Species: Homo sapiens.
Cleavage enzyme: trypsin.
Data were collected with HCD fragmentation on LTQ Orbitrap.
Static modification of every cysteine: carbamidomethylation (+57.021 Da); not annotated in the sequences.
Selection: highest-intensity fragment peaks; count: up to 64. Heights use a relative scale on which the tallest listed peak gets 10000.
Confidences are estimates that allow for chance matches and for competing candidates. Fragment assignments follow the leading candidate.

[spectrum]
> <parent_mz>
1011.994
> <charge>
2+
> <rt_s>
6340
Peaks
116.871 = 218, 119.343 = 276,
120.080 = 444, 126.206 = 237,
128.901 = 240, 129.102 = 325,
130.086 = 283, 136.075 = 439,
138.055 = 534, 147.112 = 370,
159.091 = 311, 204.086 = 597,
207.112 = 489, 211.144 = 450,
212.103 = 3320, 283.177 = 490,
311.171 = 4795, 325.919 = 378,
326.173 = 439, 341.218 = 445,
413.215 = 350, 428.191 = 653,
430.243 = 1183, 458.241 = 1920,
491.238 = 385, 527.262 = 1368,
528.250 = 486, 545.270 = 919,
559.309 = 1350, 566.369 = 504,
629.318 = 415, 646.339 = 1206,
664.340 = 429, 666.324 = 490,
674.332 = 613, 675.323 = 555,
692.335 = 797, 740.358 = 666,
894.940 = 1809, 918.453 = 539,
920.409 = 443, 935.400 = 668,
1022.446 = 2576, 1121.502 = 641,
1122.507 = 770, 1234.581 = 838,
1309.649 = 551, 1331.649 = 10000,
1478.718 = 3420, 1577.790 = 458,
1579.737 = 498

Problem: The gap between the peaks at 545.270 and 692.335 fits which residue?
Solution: A residue mass of 147.068, that of phenylalanine (F), matches the observed gap of 147.065.

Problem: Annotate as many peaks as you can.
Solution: 147.112 is y1+ | 559.309 is y5+ | 646.339 is y6+ | 935.400 is y8+ | 1022.446 is y9+ | 1121.502 is y10+ | 1234.581 is y11+ | 1331.649 is y12+ | 666.324 is y12++ | 1478.718 is y13+ | 1577.790 is y14+ | 894.940 is y16++ | 545.270 is b5+ | 692.335 is b6+ | 129.102 is y1-H2O+ | 130.086 is y1-NH3+ | 629.318 is y6-NH3+ | 428.191 is b4-H2O+ | 527.262 is b5-H2O+ | 528.250 is b5-NH3+ | 674.332 is b6-H2O+ | 675.323 is b6-NH3+ | 207.112 is a2+ | 664.340 is a6+ | 211.144 is int. PL | 212.103 is int. PN | 311.171 is int. PNV | 458.241 is int. FPNV | 120.080 is imm. F | 1122.507 is y10+ 13C

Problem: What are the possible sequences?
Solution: SFPNVFPLVSCESPLSDK
Confidence: 0.99

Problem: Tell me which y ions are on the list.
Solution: y1, y5, y6, y8, y9, y10, y11, y12, y13, y14 and y16.

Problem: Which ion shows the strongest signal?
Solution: The peak at m/z 1331.649 is the ion y12+, which here means the last 12 residues (PLVSCESPLSDK), charge 1+.